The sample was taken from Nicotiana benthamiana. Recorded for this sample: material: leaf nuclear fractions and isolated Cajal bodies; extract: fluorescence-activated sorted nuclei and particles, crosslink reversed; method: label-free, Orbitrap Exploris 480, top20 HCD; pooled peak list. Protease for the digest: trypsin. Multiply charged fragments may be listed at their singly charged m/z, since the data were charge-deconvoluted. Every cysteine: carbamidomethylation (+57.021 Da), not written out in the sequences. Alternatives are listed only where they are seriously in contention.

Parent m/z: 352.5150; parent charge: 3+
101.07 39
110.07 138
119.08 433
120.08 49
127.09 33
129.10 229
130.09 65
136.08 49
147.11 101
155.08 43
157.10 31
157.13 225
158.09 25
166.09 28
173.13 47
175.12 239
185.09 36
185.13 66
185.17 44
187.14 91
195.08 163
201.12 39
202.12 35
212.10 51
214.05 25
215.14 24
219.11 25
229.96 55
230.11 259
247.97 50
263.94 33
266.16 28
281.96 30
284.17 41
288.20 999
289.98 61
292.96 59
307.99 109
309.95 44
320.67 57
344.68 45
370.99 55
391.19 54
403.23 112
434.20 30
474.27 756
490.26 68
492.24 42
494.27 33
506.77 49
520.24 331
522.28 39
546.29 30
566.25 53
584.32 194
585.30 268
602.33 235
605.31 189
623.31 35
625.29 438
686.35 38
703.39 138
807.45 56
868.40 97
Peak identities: imm. H 110.07, y1-H2O 129.10, y1-NH3 130.09, y1 147.11, b2-CH4SO 185.09, y2-H2O 266.16, y2 284.17, y4 522.28, y7 807.45
Sequence: TM[Oxidation]ATLTHHK
Est. probability: 90%
Modifications: oxidation on M2
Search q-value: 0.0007